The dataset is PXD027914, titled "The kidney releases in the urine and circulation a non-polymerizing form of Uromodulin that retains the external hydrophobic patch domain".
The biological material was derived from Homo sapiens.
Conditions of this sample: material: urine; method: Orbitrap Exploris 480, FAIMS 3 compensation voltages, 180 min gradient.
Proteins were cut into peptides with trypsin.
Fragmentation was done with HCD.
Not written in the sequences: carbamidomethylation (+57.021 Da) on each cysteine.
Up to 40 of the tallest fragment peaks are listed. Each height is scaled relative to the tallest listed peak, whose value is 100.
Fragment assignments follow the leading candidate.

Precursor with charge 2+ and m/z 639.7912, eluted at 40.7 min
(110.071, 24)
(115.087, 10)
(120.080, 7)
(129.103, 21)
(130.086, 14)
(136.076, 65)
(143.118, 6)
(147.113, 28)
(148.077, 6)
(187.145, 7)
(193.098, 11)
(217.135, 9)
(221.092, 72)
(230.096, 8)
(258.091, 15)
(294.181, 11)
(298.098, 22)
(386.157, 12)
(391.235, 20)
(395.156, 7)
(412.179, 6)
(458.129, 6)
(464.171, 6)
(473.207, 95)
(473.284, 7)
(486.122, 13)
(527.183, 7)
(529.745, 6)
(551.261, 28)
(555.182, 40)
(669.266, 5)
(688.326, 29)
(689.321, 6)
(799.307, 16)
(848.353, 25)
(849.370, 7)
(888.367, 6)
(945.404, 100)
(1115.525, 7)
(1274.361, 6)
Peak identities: 110.071 is immonium H, 120.080 is immonium F, 129.103 is y1-H2O+, 130.086 is y1-NH3+, 136.076 is immonium Y, 147.113 is y1+, 193.098 is a2+, 221.092 is b2+, 230.096 is internal PC-CO, 258.091 is internal PC, 294.181 is y2+, 298.098 is internal CH, 391.235 is y3+, 458.129 is internal CHC, 473.207 is y7++, 529.745 is y8++, 551.261 is y4+, 555.182 is internal PCHC, 688.326 is y5+, 848.353 is y6+, 945.404 is y7+, 1115.525 is y9+
Sequences that fit:
1. YGLPCHCPFK, probability 0.99
PTMs: only the fixed ones | Molecular formula: C58H83N15O14S2 | Precursor mass error: -0.5 ppm | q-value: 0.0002 | Protein: Ganglioside GM2 activator (GM2A, P17900) | Protein positions: 132-141 | Specificity: one end was not made by the enzyme | Residues whose order the peaks leave open: none